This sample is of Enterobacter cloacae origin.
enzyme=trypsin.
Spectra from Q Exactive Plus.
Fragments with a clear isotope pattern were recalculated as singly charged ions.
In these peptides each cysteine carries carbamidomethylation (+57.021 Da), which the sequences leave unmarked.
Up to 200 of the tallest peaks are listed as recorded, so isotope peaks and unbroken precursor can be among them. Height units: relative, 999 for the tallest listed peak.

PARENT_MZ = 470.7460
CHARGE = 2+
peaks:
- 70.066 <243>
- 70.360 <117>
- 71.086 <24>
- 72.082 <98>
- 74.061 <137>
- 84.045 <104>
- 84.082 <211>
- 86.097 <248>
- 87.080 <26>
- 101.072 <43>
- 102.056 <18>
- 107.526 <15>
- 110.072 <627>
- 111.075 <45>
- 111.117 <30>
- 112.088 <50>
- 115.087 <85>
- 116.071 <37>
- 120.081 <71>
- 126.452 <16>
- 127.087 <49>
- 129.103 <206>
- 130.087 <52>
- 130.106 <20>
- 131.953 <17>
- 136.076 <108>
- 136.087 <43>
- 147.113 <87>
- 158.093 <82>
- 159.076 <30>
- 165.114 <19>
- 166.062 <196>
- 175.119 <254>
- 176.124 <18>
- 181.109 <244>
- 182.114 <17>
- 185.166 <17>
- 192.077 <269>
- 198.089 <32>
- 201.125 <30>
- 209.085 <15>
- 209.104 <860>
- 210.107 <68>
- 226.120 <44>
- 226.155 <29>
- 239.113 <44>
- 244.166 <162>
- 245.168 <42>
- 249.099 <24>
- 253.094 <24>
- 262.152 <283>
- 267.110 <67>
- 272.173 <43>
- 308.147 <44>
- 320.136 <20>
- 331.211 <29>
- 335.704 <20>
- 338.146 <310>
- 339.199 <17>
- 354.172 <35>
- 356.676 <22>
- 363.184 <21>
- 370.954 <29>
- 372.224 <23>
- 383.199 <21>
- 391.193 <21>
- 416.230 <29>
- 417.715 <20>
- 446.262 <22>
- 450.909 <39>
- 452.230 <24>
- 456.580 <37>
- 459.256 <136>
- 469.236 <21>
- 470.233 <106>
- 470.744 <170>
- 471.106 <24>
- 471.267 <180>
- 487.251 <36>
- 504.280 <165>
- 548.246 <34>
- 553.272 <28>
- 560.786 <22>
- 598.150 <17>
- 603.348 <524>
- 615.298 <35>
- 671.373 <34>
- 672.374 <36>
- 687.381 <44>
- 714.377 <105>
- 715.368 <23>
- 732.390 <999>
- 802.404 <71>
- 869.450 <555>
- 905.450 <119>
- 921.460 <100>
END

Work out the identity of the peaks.
175.119 y1, 262.152 y2, 391.193 y3, 504.280 y4, 603.348 y5, 732.390 y6, 869.450 y7, 209.104 b2, 338.146 b3, 158.093 y1-NH3, 487.251 y4-NH3, 714.377 y6-H2O, 715.368 y6-NH3, 320.136 b3-H2O, 181.109 a2, 470.744 p^2+, 239.113 internal-HE-CO, 249.099 internal-HE-H2O, 267.110 internal-HE, 72.082 imm(V), 84.045 imm(E-H2O), 86.097 imm(L/I), 102.056 imm(E), 110.072 imm(H), 112.088 imm(R-NH3), 111.075 imm(H) M+1, 176.124 y1 M+1, 182.114 a2 M+1, 210.107 b2 M+1

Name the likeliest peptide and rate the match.
1. AHEVLESR (very strong, 99%)

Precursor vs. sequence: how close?
m/z calculated: 470.7460. Resulting error: +0.1 ppm.

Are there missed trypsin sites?
Count: 0.

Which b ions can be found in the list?
b2 and b3.

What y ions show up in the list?
y1, y2, y3, y4, y5, y6 and y7.